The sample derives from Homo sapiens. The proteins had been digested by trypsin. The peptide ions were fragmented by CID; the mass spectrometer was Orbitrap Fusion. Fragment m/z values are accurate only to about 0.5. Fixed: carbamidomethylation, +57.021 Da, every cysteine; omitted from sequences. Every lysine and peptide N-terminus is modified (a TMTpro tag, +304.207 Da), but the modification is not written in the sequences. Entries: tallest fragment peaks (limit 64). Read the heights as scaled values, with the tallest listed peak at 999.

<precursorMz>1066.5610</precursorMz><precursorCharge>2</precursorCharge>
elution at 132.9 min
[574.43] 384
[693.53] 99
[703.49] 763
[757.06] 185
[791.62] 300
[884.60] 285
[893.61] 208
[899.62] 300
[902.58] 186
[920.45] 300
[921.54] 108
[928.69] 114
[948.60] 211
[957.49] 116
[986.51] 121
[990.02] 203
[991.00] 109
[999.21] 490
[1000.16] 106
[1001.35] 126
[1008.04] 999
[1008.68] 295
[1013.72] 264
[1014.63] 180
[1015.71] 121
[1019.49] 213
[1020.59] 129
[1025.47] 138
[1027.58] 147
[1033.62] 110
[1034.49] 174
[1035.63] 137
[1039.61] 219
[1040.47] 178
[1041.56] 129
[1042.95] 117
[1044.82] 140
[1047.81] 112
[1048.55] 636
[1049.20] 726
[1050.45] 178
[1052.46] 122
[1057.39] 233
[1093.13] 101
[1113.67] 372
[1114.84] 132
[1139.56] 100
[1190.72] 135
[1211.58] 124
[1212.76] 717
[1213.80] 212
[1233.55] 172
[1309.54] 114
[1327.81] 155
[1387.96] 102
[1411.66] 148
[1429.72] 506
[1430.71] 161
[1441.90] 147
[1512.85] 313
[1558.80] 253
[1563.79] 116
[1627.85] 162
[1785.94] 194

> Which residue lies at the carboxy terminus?
Valine, V.

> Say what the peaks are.
y9: 920.45
y10: 1019.49
y12: 1233.55
y14: 1429.72
y15: 1558.80
b3: 574.43
b4: 703.49
b6: 899.62
b7: 1014.63
b8: 1113.67
b9: 1212.76
b10: 1327.81
b11: 1441.90
b12: 1512.85
b13: 1627.85
b15: 1785.94
y14-18: 1411.66
y9 isotope: 921.54
b7 isotope: 1015.71
y10 isotope: 1020.59
b8 isotope: 1114.84
b9 isotope: 1213.80
y14 isotope: 1430.71

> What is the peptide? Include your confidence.
GLVEPVDVVDNADGTQTV - 0.99

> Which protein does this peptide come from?
Filamin-A (FLNA, P21333), residues 1492 to 1509.

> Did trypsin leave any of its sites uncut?
None were missed.